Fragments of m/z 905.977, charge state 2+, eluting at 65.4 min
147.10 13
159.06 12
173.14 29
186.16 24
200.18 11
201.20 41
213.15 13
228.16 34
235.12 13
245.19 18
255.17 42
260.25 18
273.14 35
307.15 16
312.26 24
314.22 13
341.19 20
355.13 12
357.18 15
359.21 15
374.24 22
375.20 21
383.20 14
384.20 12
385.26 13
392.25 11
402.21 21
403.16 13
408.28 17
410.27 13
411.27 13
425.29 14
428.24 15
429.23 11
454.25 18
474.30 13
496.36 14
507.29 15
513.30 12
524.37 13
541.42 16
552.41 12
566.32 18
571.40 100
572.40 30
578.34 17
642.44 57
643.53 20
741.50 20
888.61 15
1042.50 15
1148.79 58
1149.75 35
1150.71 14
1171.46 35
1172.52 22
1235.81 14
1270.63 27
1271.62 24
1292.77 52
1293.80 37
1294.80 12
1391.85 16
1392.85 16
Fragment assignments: y1+ (147.10); b2+ (186.16); a3+ (245.19); b3-H2O+ (255.17); y2+ (260.25); b3+ (273.14); y3+ (359.21); a4+ (392.25); b4-H2O+ (402.21); y4+ (474.30); y5+ (571.40); y5+ isotope (572.40); y6+ (642.44); y6+ isotope (643.53); y7+ (741.50); y10+ (1148.79); y10+ isotope (1149.75); y11+ (1235.81); y12+ (1292.77); y12+ isotope (1293.80); y13+ (1391.85); y13+ isotope (1392.85)
Best hit: ANSFVGSPFYVAPDVLK, probability 0.99
Elemental formula: C86H127N19O24; Bonds covered: 13 of 16; From protein: Serine/threonine-protein kinase, putative (Tb03.48O8.470, Q582V7)

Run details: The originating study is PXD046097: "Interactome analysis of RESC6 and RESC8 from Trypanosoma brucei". Derived from Trypanosoma brucei. Experimental condition: strain: procyclic form 29-13; material: mitochondrial extract; extract: streptavidin pulldown of biotinylated proteins; genotype: RESC8-TurboID, RESC14 RNAi. The protease here was trypsin. The instrument in this experiment was Orbitrap Fusion Lumos; ions were fragmented by HCD. Expect fragment mass errors of up to 0.5 m/z.